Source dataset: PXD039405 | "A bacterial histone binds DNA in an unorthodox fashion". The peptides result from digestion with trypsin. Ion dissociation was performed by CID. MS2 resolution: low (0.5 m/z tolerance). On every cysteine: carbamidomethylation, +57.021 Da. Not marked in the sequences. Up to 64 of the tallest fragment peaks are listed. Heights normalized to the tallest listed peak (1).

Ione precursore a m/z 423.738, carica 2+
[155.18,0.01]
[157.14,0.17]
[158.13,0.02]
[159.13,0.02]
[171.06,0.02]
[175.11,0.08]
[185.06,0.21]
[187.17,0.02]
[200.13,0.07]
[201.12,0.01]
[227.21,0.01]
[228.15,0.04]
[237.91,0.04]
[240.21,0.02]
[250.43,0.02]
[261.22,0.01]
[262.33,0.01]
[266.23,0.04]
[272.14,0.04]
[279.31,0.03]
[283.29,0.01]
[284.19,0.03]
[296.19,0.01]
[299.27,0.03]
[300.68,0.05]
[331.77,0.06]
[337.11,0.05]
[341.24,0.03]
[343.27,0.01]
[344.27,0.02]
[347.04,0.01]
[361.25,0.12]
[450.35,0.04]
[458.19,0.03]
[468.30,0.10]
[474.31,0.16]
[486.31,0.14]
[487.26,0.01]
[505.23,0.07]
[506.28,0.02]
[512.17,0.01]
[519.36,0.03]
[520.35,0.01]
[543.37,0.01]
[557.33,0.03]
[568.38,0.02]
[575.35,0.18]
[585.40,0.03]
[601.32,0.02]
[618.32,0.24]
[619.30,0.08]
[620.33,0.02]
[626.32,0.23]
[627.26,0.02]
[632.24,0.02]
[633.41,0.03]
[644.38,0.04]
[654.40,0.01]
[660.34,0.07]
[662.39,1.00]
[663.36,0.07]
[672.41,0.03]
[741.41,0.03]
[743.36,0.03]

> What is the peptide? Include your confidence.
ALSTLGER
Estimated confidence: confident, 99%

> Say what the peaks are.
662.39,y6
185.06,b2
575.35,y5
157.14,a2 or y1-H2O
474.31,y4
486.31,b5
361.25,y3
468.30,b5-H2O
175.11,y1
663.36,y6 M+1
331.77,y6++
272.14,b3
672.41,b7
557.33,y5-H2O
487.26,b5 M+1

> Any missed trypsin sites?
Missed sites: 0.